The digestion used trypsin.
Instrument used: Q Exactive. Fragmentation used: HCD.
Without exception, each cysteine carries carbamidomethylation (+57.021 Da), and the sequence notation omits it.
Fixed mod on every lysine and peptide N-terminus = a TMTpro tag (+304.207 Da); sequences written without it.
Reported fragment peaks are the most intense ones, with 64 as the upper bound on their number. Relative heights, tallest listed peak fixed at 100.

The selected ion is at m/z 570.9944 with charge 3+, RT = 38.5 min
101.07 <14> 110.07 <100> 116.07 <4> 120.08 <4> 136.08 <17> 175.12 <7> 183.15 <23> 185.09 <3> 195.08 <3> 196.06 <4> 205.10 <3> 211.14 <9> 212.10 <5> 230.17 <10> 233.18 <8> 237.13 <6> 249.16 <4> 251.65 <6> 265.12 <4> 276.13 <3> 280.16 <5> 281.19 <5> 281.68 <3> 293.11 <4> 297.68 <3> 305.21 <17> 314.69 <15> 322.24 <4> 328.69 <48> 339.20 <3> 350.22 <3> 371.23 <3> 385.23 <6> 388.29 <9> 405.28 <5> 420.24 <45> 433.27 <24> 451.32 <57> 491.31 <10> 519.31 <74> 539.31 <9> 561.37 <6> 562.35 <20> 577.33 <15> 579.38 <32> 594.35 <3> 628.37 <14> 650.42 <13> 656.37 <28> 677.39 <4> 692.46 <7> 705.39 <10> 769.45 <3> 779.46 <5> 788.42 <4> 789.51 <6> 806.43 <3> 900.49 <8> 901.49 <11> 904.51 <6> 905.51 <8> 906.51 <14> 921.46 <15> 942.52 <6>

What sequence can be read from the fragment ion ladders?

A neutral mass of 1709.961 Da follows from the precursor at m/z 570.9944 with charge 3+.

y-ion series, C-terminus onward, starting at 19.018 (water plus a proton):
y1 451.32: +432.30 = K(+304.21)
y2 579.38: +128.06 = Q
y3 650.42: +71.04 = A
y4 779.46: +129.04 = E
y5 942.52: +163.06 = Y
Delta mass, final y ion to intact peptide (MH+): 768.45 = an unresolved gap

b ions: N-terminus first, starting mass one proton (1.007):
b1 420.24: +419.23 = D with the terminal +304.21
b2 519.31: +99.07 = V
b3 656.37: +137.06 = H
b4 769.45: +113.08 = L/I

Spectrum assigned to DVHIYEAQK (calc. 1709.960 Da). The ladders do not distinguish L from I.

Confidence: very strong, 99%
Ions assigned:
101.07,immonium Q
110.07,immonium H
136.08,immonium Y
237.13,int(VH)
265.12,int(YE-CO)
281.68,y2-NH3++
293.11,int(YE)
305.21,intact tag
328.69,b3++
350.22,int(VHI)
385.23,b4++
420.24,b1
451.32,y1
491.31,a2
519.31,b2
561.37,y2-H2O
562.35,y2-NH3
579.38,y2
628.37,a3
650.42,y3
656.37,b3
769.45,b4
779.46,y4
942.52,y5